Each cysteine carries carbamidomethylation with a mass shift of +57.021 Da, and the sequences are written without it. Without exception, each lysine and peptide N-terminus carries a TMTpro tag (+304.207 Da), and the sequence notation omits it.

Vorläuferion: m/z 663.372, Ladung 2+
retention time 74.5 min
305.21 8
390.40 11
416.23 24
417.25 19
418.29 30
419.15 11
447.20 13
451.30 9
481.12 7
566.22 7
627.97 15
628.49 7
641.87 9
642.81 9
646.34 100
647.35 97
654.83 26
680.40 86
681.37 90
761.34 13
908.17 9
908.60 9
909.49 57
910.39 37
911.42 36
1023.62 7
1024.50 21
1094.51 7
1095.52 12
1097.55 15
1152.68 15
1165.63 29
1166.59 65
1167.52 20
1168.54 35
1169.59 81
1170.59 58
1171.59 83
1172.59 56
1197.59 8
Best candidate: IFDTELAGR
Estimated confidence: strong
Other candidates: LFDTELAGR - very weak
I/L variants: identical fragment masses.
Elemental formula: C53[13C]7H97N13[15N]2O18
Bonds covered: 6 of 8
Annotated peaks for the leading candidate: 390.40 [a1]; 416.23 [y4]; 418.29 [b1]; 419.15 [b1 13C]; 628.49 [y6-H2O]; 646.34 [y6]; 680.40 [b3]; 761.34 [y7]; 908.60 [y8]; 1023.62 [b6]; 1094.51 [b7]

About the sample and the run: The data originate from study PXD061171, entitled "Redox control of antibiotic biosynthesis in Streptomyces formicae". Organism(s): Streptomyces formicae. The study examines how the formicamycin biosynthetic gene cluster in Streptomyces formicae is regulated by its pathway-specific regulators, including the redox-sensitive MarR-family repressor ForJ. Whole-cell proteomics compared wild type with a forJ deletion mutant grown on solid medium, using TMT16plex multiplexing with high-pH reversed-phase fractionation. Proteins were subjected to digestion with trypsin. Mass spectrometer: Orbitrap Eclipse. Fragmentation method: CID. MS2 resolution: low (0.5 m/z tolerance).